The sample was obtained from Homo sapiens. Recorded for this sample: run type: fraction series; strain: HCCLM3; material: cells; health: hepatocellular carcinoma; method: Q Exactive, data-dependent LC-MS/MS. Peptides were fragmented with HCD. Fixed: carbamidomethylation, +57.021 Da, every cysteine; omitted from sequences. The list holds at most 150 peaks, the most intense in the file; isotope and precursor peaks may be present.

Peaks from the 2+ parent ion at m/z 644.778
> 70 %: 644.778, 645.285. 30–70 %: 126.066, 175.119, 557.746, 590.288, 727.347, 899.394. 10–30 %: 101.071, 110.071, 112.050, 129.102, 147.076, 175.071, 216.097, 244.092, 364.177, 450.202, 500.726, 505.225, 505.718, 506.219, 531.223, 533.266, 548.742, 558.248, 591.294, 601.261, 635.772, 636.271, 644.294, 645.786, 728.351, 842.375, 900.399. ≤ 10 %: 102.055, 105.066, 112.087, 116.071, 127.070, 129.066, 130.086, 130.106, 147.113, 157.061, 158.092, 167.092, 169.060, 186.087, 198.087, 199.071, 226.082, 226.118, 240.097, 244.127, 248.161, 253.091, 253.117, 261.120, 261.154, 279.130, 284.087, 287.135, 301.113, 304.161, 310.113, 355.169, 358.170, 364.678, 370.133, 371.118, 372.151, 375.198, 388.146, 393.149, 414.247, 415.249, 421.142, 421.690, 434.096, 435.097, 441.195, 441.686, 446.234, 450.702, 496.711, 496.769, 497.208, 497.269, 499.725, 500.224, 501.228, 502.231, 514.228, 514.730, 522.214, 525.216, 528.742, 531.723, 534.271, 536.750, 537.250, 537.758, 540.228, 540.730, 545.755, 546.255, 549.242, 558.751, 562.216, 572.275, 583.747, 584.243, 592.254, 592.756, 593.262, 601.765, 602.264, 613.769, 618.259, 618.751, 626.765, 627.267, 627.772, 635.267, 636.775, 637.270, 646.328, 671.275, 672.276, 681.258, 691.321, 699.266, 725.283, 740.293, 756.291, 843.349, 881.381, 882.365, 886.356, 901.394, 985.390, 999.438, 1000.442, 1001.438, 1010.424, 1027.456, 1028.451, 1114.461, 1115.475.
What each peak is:
precursor++ 644.778
precursor++ M+1 645.285
y6 590.288
y7 727.347
y9 899.394
y1 175.119
y11++ 557.746
precursor++ M+2 645.786
y10-NH3++ 505.718
precursor-H2O++ M+1 636.271
b2 175.071
precursor-H2O++ 635.772
y9 M+1 900.399
y11++ M+1 558.248
y7++ 364.177
y7 M+1 728.351
y6 M+1 591.294
imm. H 110.071
int SQ 216.097
y10-H2O++ 505.225
a2 147.076
y9++ 450.202
y12++ 601.261
y5 533.266
imm. Q 101.071
y10-NH3++ M+1 506.219
y8 842.375
b3-H2O 244.092
y11-H2O++ 548.742
imm. E 102.055
precursor-H2O++ M+2 636.775
b7 699.266
y4 446.234
y12++ M+1 601.765
y11-H2O++ M+1 549.242
y3 375.198
b2-H2O 157.061
y10 1027.456
a7 671.275
y2 304.161
y9-NH3 882.365
y10++ M+1 514.730
y10++ 514.228
y7++ M+1 364.678
int SQ-H2O 198.087
y10-NH3 1010.424
y12-H2O++ 592.254
y1-NH3 158.092
y9++ M+1 450.702
int SQGD 388.146
y9 M+2 901.394
y12-H2O++ M+1 592.756
y11++ M+2 558.751
b11 985.390
imm. R-NH3 112.087
y10 M+1 1028.451
y9-NH3++ 441.686
b4-H2O 372.151
y8++ 421.690
y5 M+1 534.271
y9-H2O++ 441.195
int QGD 301.113
b8-NH3++ 370.133
a7 M+1 672.276
y7-H2O++ 355.169
y9-H2O 881.381
y12++ M+2 602.264
y12-H2O++ M+2 593.262
int DH 253.091
int QG 186.087
int GDH 310.113
b8 756.291
y6-H2O 572.275
y2-NH3 287.135
b7-H2O 681.258
y3-NH3 358.170
Interpretation: SSSQGDHGSAAER
Confidence in the match: very high
Other candidates: none close
Mods: none | Molecular formula: C48H77N19O23 | Calculated monoisotopic mass: 1287.5440 Da | Share of listed intensity explained: 70% | Bond coverage: 12 of 12 | Protein: NHS-like protein 1 (NHSL1, Q5SYE7) | Organism: Homo sapiens | Neutral mass: 1287.541 Da | Residues whose order the peaks leave open: none